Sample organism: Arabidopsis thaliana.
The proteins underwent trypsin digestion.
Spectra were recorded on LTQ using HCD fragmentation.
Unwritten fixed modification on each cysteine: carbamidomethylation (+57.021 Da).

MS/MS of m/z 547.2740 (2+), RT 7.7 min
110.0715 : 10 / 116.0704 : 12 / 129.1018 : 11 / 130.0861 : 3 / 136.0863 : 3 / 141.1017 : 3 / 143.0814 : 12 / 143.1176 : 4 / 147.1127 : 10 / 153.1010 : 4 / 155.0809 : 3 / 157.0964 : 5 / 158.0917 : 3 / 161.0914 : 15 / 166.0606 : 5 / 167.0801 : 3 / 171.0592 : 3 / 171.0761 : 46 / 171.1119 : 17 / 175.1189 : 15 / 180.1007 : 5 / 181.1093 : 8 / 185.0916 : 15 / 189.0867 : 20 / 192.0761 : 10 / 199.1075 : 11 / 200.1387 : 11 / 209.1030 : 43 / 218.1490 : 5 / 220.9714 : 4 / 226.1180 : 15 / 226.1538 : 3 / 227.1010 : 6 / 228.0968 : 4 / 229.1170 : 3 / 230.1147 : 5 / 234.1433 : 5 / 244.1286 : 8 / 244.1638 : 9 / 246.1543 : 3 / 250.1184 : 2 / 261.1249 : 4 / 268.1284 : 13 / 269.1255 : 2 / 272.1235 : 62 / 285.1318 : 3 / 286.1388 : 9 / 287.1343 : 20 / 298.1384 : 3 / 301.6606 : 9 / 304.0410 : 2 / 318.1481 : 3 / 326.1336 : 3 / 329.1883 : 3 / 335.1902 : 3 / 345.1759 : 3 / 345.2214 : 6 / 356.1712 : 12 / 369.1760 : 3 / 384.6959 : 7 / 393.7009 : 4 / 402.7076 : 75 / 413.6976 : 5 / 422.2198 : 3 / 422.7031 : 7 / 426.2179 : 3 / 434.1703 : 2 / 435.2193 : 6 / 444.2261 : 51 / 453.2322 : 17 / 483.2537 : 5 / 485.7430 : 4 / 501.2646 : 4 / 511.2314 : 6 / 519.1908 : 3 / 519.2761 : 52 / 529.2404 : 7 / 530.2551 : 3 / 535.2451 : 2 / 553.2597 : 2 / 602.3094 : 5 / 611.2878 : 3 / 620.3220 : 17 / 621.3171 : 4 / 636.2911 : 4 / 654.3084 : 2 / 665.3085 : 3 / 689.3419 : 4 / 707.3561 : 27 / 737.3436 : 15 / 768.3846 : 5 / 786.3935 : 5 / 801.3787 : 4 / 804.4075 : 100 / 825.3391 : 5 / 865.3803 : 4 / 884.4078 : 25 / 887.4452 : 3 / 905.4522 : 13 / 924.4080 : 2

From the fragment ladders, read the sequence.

Taking the precursor at m/z 547.2740 with its charge of 2+, we get a neutral mass of 1092.533 Da.

With water plus a proton (19.018) as the starting point, the y ladder from the C-terminus reads:
y1 147.1127: +128.0949 = K
y2 234.1433: +87.0306 = S
y3 335.1902: +101.0469 = T
y4 422.2198: +87.0296 = S
y5 519.2761: +97.0563 = P
y6 620.3220: +101.0459 = T
y7 707.3561: +87.0341 = S
y8 804.4075: +97.0514 = P
y9 905.4522: +101.0447 = T
The last y ion falls 188.09 short of MH+, which corresponds to a gap that may be S + T (this step gives no order)

Putting the steps together: [188.09]TPSTPSTSK. This is not a full sequence.

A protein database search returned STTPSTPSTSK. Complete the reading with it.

ST accounts for the 188.09 gap (calc. 188.080).
The peptide's calculated mass is 1092.530 Da.

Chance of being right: 0.99
Explained peaks:
ion	m/z
y1-H2O	129.1018
y1-NH3	130.0861
y1	147.1127
PS-CO internal	157.0964
a2	161.0914
PS-H2O internal	167.0801
b2-H2O	171.0761
TP-CO internal	171.1119
PS internal	185.0916
b2	189.0867
TP internal	199.1075
y2	234.1433
TPS-H2O internal	268.1284
b3-H2O	272.1235
TPS internal	286.1388
y6-H2O^2	301.6606
y3	335.1902
y7-H2O^2	345.1759
b4-H2O	369.1760
y8-H2O^2	393.7009
y8^2	402.7076
y4	422.2198
y9-H2O^2	444.2261
y9^2	453.2322
y5-H2O	501.2646
y5	519.2761
y6-H2O	602.3094
y6	620.3220
b7-H2O	654.3084
y7-H2O	689.3419
y7	707.3561
y8-H2O	786.3935
y8	804.4075
y9-H2O	887.4452
y9	905.4522